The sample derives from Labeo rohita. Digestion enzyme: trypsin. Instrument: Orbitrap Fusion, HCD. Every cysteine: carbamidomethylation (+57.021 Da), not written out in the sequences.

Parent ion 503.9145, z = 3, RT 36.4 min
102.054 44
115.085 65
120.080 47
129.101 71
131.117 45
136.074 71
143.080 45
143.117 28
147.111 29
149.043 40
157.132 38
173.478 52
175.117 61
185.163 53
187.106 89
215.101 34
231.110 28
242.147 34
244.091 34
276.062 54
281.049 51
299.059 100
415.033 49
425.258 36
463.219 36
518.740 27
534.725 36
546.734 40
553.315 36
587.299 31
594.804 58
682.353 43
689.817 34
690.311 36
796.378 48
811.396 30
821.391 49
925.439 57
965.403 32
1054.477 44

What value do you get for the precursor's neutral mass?
1508.722 Da [(m/z − 1.00728) × 3].

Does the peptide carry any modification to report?
No, nothing to report.

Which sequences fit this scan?
IQDVENEEQHLR (very strong, 99%)

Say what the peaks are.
{"y1": 175.117, "y3": 425.258, "y4": 553.315, "y5": 682.353, "y6": 811.396, "y7": 925.439, "y7^2": 463.219, "y8": 1054.477, "b2": 242.147, "y8-18^2": 518.740, "y11-18^2": 689.817, "y11-17^2": 690.311, "Imm-E": 102.054}

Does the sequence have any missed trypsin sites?
Missed cleavages: none.

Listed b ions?
b2.

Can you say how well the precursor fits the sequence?
m/z (calc) = 503.9146; error = -0.2 ppm.

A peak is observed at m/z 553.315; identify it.
m/z 553.315 is labelled y4, which refers to the last 4 residues (QHLR), charge 1+.